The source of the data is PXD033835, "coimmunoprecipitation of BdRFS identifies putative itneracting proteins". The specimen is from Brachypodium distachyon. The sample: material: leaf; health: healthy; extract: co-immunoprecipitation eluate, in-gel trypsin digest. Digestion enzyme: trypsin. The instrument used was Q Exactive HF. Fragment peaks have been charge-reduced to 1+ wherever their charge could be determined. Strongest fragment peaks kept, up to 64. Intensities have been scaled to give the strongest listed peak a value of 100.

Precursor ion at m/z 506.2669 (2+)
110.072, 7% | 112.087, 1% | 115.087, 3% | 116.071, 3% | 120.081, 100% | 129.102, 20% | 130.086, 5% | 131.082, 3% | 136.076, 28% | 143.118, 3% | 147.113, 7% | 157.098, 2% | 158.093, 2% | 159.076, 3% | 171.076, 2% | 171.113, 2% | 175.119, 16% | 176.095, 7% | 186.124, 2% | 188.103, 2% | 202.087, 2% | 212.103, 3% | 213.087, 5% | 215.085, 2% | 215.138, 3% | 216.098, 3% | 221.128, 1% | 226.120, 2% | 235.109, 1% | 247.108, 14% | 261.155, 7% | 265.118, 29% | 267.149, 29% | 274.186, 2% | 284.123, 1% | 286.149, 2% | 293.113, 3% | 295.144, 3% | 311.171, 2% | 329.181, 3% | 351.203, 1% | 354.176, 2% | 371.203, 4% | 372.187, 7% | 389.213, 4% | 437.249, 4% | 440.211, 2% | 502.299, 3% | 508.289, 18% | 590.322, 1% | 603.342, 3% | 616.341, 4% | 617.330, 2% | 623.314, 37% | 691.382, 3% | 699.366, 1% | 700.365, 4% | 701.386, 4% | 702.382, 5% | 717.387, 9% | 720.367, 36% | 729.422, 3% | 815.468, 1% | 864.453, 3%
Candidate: FFNTIQNK (0.99)
Formula: C47H70N12O13 | Calculated mass: 1010.5185 Da | Error: +0.7 ppm | Explained intensity: 52% | Protein's organism: Brachypodium distachyon | Observed mass: 1010.519 Da | Stretches of unproven order: none
Peak annotations:
Imm-F 120.081
y1-H2O 129.102
y1-NH3 130.086
y1 147.113
internal NT-CO 188.103
internal TI 215.138
internal NT 216.098
y2 261.155
a2 267.149
b2 295.144
internal NTI-H2O 311.171
internal NTI 329.181
y3-H2O 371.203
y3-NH3 372.187
y3 389.213
y4 502.299
y5 603.342
b5 623.314
y6-H2O 699.366
y6-NH3 700.365
y6 717.387
y7 864.453